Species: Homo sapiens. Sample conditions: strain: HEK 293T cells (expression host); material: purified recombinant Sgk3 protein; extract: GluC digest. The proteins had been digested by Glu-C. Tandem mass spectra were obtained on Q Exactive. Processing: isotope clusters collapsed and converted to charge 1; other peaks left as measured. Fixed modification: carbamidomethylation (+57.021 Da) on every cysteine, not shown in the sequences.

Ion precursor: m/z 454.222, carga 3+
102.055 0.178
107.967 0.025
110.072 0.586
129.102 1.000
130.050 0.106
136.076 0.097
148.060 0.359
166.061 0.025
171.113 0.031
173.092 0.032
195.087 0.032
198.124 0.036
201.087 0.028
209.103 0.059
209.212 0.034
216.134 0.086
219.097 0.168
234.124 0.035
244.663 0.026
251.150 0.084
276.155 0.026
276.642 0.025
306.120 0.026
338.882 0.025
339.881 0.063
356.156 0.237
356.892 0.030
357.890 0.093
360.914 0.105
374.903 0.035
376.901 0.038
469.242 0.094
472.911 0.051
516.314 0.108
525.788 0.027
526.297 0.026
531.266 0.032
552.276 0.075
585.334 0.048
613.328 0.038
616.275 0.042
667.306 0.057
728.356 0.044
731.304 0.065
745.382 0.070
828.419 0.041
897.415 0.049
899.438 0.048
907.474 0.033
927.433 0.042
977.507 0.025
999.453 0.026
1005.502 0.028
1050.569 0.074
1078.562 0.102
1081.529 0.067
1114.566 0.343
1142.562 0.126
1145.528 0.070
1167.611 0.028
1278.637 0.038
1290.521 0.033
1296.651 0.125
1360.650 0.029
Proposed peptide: SKKTANDM[Oxidation]IHAE
Estimated confidence: near certain
Modifications: oxidation on M8
Calculated monoisotopic mass: 1359.6453 Da
Share of listed intensity explained: 55%
From protein: Moesin (MSN, P26038)
Protein positions: 536-547
Precursor neutral mass: 1359.644 Da
Residues the ladder does not order: S1-K2, K3-A5
Peaks accounted for: y1 148.060 | y2 219.097 | y3 356.156 | y4 469.242 | y5 616.275 | y6 731.304 | y10 1145.528 | b2 216.134 | b5 516.314 | b7 745.382 | b9 1005.502 | b10 1142.562 | y1-H2O 130.050 | y2-H2O 201.087 | y5-CH4SO 552.276 | y6-CH4SO 667.306 | y10-CH4SO 1081.529 | b2-H2O 198.124 | b6-NH3 613.328 | b7-NH3 728.356 | b8-CH4SO 828.419 | b10-CH4SO 1078.562 | a9 977.507 | a10 1114.566 | parent 1360.650 | Imm-E 102.055 | Imm-H 110.072